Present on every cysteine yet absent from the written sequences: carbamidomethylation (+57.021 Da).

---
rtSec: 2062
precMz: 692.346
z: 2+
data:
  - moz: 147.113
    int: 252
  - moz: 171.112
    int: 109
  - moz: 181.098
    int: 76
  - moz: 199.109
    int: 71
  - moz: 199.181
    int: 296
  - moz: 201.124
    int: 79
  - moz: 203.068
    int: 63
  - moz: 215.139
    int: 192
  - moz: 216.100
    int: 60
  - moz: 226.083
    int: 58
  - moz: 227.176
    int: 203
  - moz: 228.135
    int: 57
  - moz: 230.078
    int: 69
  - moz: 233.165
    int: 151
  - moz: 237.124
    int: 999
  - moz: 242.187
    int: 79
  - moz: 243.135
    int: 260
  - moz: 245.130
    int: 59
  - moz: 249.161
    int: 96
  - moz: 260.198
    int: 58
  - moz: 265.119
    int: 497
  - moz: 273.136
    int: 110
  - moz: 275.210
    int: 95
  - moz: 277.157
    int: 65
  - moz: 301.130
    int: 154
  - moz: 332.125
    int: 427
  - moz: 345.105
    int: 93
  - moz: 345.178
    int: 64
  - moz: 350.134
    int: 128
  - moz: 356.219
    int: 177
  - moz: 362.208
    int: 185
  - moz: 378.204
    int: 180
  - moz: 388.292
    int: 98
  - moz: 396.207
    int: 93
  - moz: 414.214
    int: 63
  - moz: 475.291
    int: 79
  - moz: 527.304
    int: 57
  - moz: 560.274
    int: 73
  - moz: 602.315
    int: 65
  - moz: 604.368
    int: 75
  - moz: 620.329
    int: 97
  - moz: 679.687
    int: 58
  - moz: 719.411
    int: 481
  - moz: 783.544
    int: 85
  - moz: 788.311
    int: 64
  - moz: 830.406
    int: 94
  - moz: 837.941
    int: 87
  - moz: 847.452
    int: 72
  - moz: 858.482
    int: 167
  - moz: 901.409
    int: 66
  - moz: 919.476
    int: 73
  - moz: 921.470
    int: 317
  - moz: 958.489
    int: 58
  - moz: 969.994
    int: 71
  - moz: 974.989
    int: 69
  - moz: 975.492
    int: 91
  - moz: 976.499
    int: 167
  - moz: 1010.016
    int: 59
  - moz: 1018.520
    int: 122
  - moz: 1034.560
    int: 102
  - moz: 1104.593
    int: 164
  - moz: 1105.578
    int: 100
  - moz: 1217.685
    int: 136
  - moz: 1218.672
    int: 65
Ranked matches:
  DSFISDPFINTK (confident, 99%)
Bond coverage: 7 of 11; Precursor neutral mass: 1382.677 Da; Order taken from the database: D1-S2, S5-D6, P7-F8, N10-T11
Peak annotations:
* 147.113 = y1
* 203.068 = b2
* 332.125 = b3-H2O
* 345.178 = y3-NH3
* 350.134 = b3
* 362.208 = y3
* 475.291 = y4
* 719.411 = y6
* 921.470 = y8
* 1034.560 = y9
Probably co-isolated: TYILELPTYNDDIIKENETDLKK, charge 4, m/z 692.87; its peaks: b2 265.119, y2 275.210, b3 378.204, y3 388.292, y5 604.368, b5 620.329, y7 847.452, y8 976.499, y9 1104.593, y10 1217.685

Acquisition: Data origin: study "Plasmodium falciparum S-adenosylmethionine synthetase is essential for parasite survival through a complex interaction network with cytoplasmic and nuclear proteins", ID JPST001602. Experimental condition: organism: Plasmodium falciparum; strain: NF54; extract: streptavidin pull-down of biotinylated proteins; method: nanoLC-MS/MS Orbitrap Exploris 480 DDA positive mode. Cleavage enzyme: trypsin. The data were collected using HCD fragmentation.